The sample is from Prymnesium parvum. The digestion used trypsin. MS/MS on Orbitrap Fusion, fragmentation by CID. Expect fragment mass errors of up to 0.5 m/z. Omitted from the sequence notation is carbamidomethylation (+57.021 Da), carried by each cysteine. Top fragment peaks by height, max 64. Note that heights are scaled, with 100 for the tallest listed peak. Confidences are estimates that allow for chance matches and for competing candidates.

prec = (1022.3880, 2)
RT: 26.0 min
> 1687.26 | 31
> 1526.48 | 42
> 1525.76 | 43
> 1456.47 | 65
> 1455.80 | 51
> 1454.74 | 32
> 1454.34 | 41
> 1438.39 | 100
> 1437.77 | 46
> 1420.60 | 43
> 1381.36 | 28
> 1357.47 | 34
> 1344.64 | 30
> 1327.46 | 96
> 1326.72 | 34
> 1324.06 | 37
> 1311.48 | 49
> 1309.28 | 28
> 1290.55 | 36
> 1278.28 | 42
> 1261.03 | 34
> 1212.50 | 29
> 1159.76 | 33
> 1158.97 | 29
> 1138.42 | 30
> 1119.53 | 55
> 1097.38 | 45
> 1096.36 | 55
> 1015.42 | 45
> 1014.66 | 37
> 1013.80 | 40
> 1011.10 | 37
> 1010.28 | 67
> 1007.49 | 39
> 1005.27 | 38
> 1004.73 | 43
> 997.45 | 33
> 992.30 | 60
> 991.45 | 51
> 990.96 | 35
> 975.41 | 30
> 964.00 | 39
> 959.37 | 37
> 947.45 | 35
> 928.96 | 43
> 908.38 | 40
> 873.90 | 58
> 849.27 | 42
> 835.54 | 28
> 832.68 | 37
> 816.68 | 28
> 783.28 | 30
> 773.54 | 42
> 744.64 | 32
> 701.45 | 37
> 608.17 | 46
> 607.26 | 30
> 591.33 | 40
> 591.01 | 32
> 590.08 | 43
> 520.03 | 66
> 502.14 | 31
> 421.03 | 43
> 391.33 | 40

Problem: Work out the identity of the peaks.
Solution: {"y3": 391.33, "y4": 520.03, "y5": 607.26, "y7": 849.27, "y9": 1096.36, "y12": 1454.34, "y13": 1525.76, "b5": 590.08, "b11": 1309.28, "y9 13C": 1097.38}

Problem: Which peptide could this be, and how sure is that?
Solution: MVQCAQDDSCNQSEESR, 99%

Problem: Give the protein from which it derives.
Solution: RNA helicase (AB1Y20_002376, A0AB34JBI8), residues 915 to 931.

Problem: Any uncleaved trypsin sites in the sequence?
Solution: No missed sites.

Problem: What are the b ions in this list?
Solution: b5 and b11.

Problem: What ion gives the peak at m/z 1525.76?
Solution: The m/z 1525.76 peak is y13, meaning the last 13 residues (AQDDSCNQSEESR), charge 1+.